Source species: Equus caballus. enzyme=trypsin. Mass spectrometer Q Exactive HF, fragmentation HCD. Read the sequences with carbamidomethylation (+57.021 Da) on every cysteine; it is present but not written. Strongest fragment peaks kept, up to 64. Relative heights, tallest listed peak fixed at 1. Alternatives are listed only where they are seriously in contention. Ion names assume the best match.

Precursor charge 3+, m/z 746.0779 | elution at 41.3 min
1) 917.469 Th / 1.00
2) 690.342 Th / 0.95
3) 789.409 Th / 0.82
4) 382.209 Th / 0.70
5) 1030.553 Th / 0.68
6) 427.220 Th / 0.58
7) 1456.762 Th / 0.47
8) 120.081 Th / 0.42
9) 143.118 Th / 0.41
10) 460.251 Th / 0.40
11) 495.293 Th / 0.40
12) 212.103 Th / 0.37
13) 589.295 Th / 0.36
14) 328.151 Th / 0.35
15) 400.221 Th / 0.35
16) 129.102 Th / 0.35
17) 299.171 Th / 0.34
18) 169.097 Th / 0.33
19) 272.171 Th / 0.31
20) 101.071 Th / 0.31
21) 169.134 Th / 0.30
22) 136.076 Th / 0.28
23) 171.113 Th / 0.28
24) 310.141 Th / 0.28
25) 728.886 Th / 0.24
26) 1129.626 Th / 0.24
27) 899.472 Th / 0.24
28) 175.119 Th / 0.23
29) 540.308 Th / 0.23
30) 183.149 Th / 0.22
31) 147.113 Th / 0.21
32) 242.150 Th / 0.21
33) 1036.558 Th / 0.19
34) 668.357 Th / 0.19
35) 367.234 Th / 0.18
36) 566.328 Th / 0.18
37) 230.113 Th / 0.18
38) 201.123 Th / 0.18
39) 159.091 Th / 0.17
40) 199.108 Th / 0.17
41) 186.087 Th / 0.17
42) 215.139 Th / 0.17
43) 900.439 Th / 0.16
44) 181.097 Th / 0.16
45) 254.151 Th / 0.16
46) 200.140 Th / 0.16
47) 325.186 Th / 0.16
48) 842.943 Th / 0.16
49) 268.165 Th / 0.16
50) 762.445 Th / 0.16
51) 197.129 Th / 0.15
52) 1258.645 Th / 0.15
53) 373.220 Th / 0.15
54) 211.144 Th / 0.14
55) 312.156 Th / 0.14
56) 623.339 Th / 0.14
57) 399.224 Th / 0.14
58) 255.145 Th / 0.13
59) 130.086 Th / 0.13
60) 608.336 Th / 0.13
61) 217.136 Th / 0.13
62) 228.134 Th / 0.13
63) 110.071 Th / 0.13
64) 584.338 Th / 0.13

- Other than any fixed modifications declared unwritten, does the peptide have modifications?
  No modification to report.

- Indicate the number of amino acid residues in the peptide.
  Peptide length = 21 residues.

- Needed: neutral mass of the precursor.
  The neutral mass is 2235.212 Da, from (m/z − 1.00728) × 3.

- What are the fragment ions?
  101.071 imm Q, 143.118 a2, 169.097 AP internal, 169.134 PV-CO internal, 171.113 b2, 175.119 y1, 181.097 PT-H2O internal, 197.129 PV internal, 199.108 PT internal, 200.140 QV-CO internal, 201.123 VT internal, 212.103 QT-H2O internal, 215.139 TI internal, 228.134 QV internal, 230.113 QT internal, 242.150 IQ internal, 255.145 y2-NH3, 268.165 APV internal, 272.171 y2, 299.171 b3, 310.141 PTE-H2O internal, 328.151 PTE internal, 373.220 y3, 382.209 b4-H2O, 400.221 b4, 427.220 VPTE internal, 460.251 y4, 495.293 b5-H2O, 566.328 b6-H2O, 584.338 b6, 589.295 y5, 623.339 PVPTEV internal, 668.357 PTEVIQ internal, 690.342 y6, 728.886 y13++, 762.445 b8-H2O, 789.409 y7, 900.439 y8-NH3, 917.469 y8, 1030.553 y9, 1129.626 y10, 1456.762 y13

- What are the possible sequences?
  GIQTIAPVPTEVIQVTESTPR, 99%